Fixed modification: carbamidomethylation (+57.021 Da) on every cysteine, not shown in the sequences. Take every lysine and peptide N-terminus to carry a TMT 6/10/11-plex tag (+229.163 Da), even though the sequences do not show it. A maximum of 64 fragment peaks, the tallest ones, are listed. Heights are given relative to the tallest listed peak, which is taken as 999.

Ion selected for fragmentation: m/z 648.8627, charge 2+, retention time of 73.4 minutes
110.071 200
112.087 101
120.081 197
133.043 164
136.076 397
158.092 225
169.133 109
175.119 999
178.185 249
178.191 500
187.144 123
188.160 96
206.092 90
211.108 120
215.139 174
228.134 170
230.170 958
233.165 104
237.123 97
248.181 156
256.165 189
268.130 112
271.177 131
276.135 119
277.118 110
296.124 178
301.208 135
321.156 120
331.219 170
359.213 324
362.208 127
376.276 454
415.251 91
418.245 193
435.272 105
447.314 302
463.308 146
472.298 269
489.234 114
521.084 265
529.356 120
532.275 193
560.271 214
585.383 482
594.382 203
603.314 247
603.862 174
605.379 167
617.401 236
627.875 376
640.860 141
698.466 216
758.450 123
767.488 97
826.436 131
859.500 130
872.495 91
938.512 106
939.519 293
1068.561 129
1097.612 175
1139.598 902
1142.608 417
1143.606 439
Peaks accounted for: 112.087 is immonium R-NH3; 133.043 is immonium C(cam); 136.076 is immonium Y; 158.092 is y1-NH3; 175.119 is y1; 230.170 is cleaved tag; 321.156 is y2-NH3; 331.219 is a1; 359.213 is b1; 472.298 is b2; 585.383 is b3; 698.466 is b4; 938.512 is y7
Call: EIIICTYR (98%)
Precursor error: -0.2 ppm
Intensity explained: 31%
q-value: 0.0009
Protein match: Paladin (PALD1, Q9ULE6)
Location: 746-753
Precursor neutral mass: 1295.711 Da

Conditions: The sample derives from Homo sapiens. Cleavage enzyme: trypsin. Acquired on Q Exactive with HCD.